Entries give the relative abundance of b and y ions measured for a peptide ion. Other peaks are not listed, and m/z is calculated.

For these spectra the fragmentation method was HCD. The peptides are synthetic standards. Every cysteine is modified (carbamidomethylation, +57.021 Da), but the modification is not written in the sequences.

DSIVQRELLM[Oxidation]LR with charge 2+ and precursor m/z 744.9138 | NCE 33
Mz 175.12 Int 316 y1
Mz 203.07 Int 32 b2
Mz 288.20 Int 100 y2
Mz 316.15 Int 146 b3
Mz 415.22 Int 68 b4
Mz 435.24 Int 32 y3
Mz 471.26 Int 15 b8²⁺
Mz 473.78 Int 18 y7²⁺
Mz 548.32 Int 24 y4
Mz 601.32 Int 19 b10²⁺
Mz 661.41 Int 60 y5
Mz 687.40 Int 999 y11²⁺
Mz 699.38 Int 57 b6
Mz 790.45 Int 89 y6
Mz 828.42 Int 70 b7
Mz 941.51 Int 74 b8
Mz 1054.59 Int 119 b9
Mz 1201.62 Int 66 b10
Mz 1314.71 Int 41 b11

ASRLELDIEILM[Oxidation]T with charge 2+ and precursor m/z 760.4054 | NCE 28
Mz 267.10 Int 502 y2
Mz 380.18 Int 269 y3
Mz 449.75 Int 48 b8²⁺
Mz 493.27 Int 44 y4
Mz 514.27 Int 384 b9²⁺
Mz 557.30 Int 70 b5
Mz 570.82 Int 244 b10²⁺
Mz 627.36 Int 53 b11²⁺
Mz 670.39 Int 48 b6
Mz 785.42 Int 281 b7
Mz 898.50 Int 211 b8
Mz 1027.54 Int 999 b9
Mz 1140.63 Int 823 b10
Mz 1205.63 Int 54 y10
Mz 1253.71 Int 585 b11

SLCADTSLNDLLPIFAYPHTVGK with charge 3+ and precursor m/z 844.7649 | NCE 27
Mz 147.11 Int 40 y1
Mz 201.12 Int 176 b2
Mz 204.13 Int 62 y2
Mz 361.15 Int 133 b3
Mz 401.22 Int 44 y7²⁺
Mz 404.25 Int 63 y4
Mz 510.27 Int 98 y9²⁺
Mz 541.31 Int 51 y5
Mz 547.22 Int 47 b5
Mz 615.34 Int 516 y11²⁺
Mz 638.36 Int 389 y6
Mz 671.88 Int 59 y12²⁺
Mz 801.43 Int 159 y7
Mz 872.46 Int 233 y8
Mz 993.54 Int 76 y18²⁺
Mz 1019.53 Int 344 y9
Mz 1077.45 Int 161 b10
Mz 1132.61 Int 81 y10
Mz 1166.59 Int 103 y21²⁺
Mz 1190.54 Int 102 b11
Mz 1229.67 Int 999 y11
Mz 1303.62 Int 53 b12
Mz 1342.75 Int 101 y12

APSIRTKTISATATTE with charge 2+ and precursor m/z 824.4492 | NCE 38
Mz 148.06 Int 810 y1
Mz 169.10 Int 415 b2
Mz 249.11 Int 999 y2
Mz 256.13 Int 727 b3
Mz 350.16 Int 147 y3
Mz 421.19 Int 89 y4
Mz 428.26 Int 157 b8²⁺
Mz 484.80 Int 114 b9²⁺
Mz 525.31 Int 319 b5
Mz 528.31 Int 390 b10²⁺
Mz 614.36 Int 217 b12²⁺
Mz 626.36 Int 130 b6
Mz 754.46 Int 310 b7
Mz 855.50 Int 267 b8
Mz 968.59 Int 343 b9
Mz 1055.62 Int 280 b10
Mz 1126.66 Int 368 b11
Mz 1227.71 Int 331 b12
Mz 1298.74 Int 261 b13
Mz 1479.80 Int 122 y14

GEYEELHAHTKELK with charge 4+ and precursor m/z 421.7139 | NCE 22
Mz 147.11 Int 20 y1
Mz 187.07 Int 167 b2
Mz 260.20 Int 74 y2
Mz 309.69 Int 8 y5²⁺
Mz 321.85 Int 6 y8³⁺
Mz 350.13 Int 3 b3
Mz 359.55 Int 15 y9³⁺
Mz 378.22 Int 4 y6²⁺
Mz 402.56 Int 26 y10³⁺
Mz 413.74 Int 21 y7²⁺
Mz 445.57 Int 46 y11³⁺
Mz 482.27 Int 44 y8²⁺
Mz 499.93 Int 999 y12³⁺
Mz 513.25 Int 4 b13³⁺
Mz 538.81 Int 47 y9²⁺
Mz 603.34 Int 243 y10²⁺
Mz 618.38 Int 10 y5
Mz 667.86 Int 138 y11²⁺
Mz 755.44 Int 4 y6
Mz 826.48 Int 9 y7

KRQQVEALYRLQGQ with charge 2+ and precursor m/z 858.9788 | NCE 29
Mz 147.08 Int 161 y1
Mz 285.20 Int 198 b2
Mz 413.26 Int 59 b3
Mz 541.32 Int 53 b4
Mz 636.86 Int 216 b10²⁺
Mz 693.40 Int 131 b11²⁺
Mz 757.43 Int 114 b12²⁺
Mz 769.43 Int 315 b6
Mz 785.94 Int 329 b13²⁺
Mz 794.93 Int 999 y13²⁺
Mz 840.47 Int 85 b7
Mz 948.53 Int 280 y8
Mz 953.55 Int 88 b8
Mz 1077.57 Int 106 y9
Mz 1116.62 Int 63 b9
Mz 1176.64 Int 125 y10
Mz 1304.70 Int 72 y11
Mz 1432.75 Int 170 y12

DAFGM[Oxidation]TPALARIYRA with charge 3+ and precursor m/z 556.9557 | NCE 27
Mz 187.07 Int 116 b2
Mz 334.14 Int 39 b3
Mz 391.16 Int 16 b4
Mz 515.81 Int 137 y9²⁺
Mz 566.34 Int 190 y10²⁺
Mz 639.85 Int 186 y11²⁺
Mz 668.36 Int 999 y12²⁺
Mz 712.36 Int 8 b13²⁺
Mz 741.90 Int 381 y13²⁺

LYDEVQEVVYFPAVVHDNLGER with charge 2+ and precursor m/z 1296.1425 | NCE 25
Mz 175.12 Int 49 y1
Mz 277.15 Int 11 b2
Mz 304.16 Int 8 y2
Mz 361.18 Int 48 y3
Mz 392.18 Int 28 b3
Mz 474.27 Int 24 y4
Mz 521.22 Int 85 b4
Mz 588.31 Int 140 y5
Mz 620.29 Int 115 b5
Mz 703.34 Int 79 y6
Mz 748.35 Int 90 b6
Mz 840.40 Int 201 y7
Mz 877.39 Int 183 b7
Mz 922.47 Int 17 y16²⁺
Mz 939.46 Int 191 y8
Mz 976.46 Int 293 b8
Mz 986.50 Int 62 y17²⁺
Mz 1036.03 Int 50 y18²⁺
Mz 1038.53 Int 54 y9
Mz 1075.53 Int 265 b9
Mz 1100.56 Int 49 y19²⁺
Mz 1109.57 Int 44 y10
Mz 1158.07 Int 29 y20²⁺
Mz 1206.62 Int 999 y11
Mz 1238.59 Int 191 b10
Mz 1239.60 Int 121 y21²⁺
Mz 1353.69 Int 466 y12
Mz 1385.66 Int 144 b11
Mz 1516.75 Int 425 y13
Mz 1615.82 Int 280 y14
Mz 1714.89 Int 86 y15
Mz 1843.93 Int 45 y16
Mz 1888.95 Int 15 b16
Mz 1971.99 Int 24 y17

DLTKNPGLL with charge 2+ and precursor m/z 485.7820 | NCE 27
Mz 132.10 Int 454 y1
Mz 229.12 Int 381 b2
Mz 245.19 Int 174 y2
Mz 302.21 Int 6 y3
Mz 330.17 Int 89 b3
Mz 335.18 Int 27 b6²⁺
Mz 363.69 Int 208 b7²⁺
Mz 371.73 Int 76 y7²⁺
Mz 399.26 Int 306 y4
Mz 420.23 Int 64 b8²⁺
Mz 428.27 Int 20 y8²⁺
Mz 458.26 Int 38 b4
Mz 513.30 Int 88 y5
Mz 572.30 Int 135 b5
Mz 641.40 Int 250 y6
Mz 669.36 Int 4 b6
Mz 726.38 Int 529 b7
Mz 742.45 Int 999 y7
Mz 839.46 Int 288 b8

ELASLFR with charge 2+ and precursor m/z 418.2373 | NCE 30
Mz 175.12 Int 170 y1
Mz 243.13 Int 68 b2
Mz 261.66 Int 14 y4²⁺
Mz 297.17 Int 13 y5²⁺
Mz 314.17 Int 5 b3
Mz 322.19 Int 369 y2
Mz 435.27 Int 378 y3
Mz 522.30 Int 758 y4
Mz 593.34 Int 999 y5
Mz 706.42 Int 40 y6

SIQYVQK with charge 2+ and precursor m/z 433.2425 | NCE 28
Mz 147.11 Int 365 y1
Mz 201.12 Int 393 b2
Mz 275.17 Int 128 y2
Mz 329.18 Int 132 b3
Mz 374.24 Int 111 y3
Mz 492.25 Int 94 b4
Mz 537.30 Int 454 y4
Mz 665.36 Int 999 y5

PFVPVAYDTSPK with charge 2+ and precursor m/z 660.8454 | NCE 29
Mz 147.11 Int 75 y1
Mz 244.17 Int 82 y2
Mz 245.13 Int 999 b2
Mz 344.20 Int 427 b3
Mz 432.25 Int 69 y4
Mz 489.25 Int 144 y9²⁺
Mz 538.78 Int 66 y10²⁺
Mz 547.27 Int 37 y5
Mz 710.34 Int 59 y6
Mz 781.37 Int 125 y7
Mz 880.44 Int 57 y8
Mz 977.49 Int 879 y9
Mz 1076.56 Int 124 y10
Mz 1223.63 Int 29 y11

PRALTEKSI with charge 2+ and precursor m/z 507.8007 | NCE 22
Mz 132.10 Int 68 y1
Mz 219.13 Int 527 y2
Mz 347.23 Int 87 y3
Mz 398.74 Int 647 b7²⁺
Mz 438.28 Int 75 b4
Mz 442.25 Int 999 b8²⁺
Mz 539.33 Int 124 b5
Mz 668.37 Int 484 b6
Mz 796.47 Int 621 b7